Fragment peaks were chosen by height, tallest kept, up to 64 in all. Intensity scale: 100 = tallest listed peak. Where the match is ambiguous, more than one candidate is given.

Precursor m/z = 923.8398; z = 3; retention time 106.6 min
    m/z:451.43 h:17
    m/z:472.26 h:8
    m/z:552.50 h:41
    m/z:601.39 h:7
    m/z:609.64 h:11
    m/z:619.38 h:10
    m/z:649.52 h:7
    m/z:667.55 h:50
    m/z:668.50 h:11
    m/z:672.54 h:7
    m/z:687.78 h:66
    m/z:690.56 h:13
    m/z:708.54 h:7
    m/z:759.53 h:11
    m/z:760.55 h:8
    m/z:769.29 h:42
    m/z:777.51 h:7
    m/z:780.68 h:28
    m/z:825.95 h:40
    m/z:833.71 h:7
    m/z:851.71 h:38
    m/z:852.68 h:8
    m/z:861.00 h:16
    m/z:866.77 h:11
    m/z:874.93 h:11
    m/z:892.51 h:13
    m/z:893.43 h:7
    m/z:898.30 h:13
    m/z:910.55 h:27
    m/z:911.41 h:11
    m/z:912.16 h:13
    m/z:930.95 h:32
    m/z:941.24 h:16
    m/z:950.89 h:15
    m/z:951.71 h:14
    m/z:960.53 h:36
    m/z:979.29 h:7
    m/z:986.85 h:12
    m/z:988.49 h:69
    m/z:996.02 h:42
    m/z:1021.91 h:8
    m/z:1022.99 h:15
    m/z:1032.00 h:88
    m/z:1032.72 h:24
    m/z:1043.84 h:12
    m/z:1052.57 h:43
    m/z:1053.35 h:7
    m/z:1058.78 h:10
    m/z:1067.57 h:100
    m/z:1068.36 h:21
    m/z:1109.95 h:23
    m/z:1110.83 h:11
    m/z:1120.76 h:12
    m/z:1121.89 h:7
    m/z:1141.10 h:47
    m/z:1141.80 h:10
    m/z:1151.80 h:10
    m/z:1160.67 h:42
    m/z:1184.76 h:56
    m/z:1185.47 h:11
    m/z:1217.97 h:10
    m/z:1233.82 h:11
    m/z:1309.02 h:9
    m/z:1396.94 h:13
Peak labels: {"451.43": "y1 +K(+304.21)", "552.50": "y2 +T", "667.55": "y3 +D", "780.68": "y4 +L", "851.71": "y5 +A", "1021.91": "y7 +AV", "1217.97": "y9 +PV", "609.64": "y9²⁺", "687.78": "y10²⁺ +R", "769.29": "y11²⁺ +Y", "930.95": "y14²⁺ +PIL", "988.49": "y15²⁺ +D", "1032.00": "y16²⁺ +S", "1067.57": "y17²⁺ +A", "1141.10": "y18²⁺ +F", "708.54": "b7", "910.55": "b9 +SD", "1233.82": "b12 +PIL", "1396.94": "b13 +Y", "1109.95": "b21²⁺", "649.52": "y3-H2O", "833.71": "y5-H2O", "979.29": "y15-H2O²⁺", "472.26": "b5-H2O", "619.38": "b6-H2O", "892.51": "b9-H2O", "986.85": "b19-H2O²⁺", "1120.76": "y8 or b11", "668.50": "y3 iso1", "852.68": "y5 iso1", "893.43": "b9-H2O iso1", "911.41": "b9 iso1"}
Best hit: TATESFASDPILYRPVAVALDTK(+304.21)
Chance of being right: 0.99
Modified residues: a TMTpro tag on K23
Elemental formula: C119[13C]7H202N28[15N]2O39
Precursor error: +2.0 ppm
Explained intensity: 60%
Bonds covered: 14 of 22
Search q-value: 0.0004
From protein: Pyruvate kinase PKM (PKM, P14618)
Protein's organism: Homo sapiens
Stretches of unproven order: T1-S5, P10-L12, P15-V16, A17-V18

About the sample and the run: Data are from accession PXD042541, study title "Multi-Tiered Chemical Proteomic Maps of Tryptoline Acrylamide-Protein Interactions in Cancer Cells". The sample was obtained from Homo sapiens. The sample: strain: Ramos; material: cells. Proteolysis: trypsin. For these spectra the fragmentation method was CID. Fragments were measured at unit resolution, so match them within 0.5 m/z.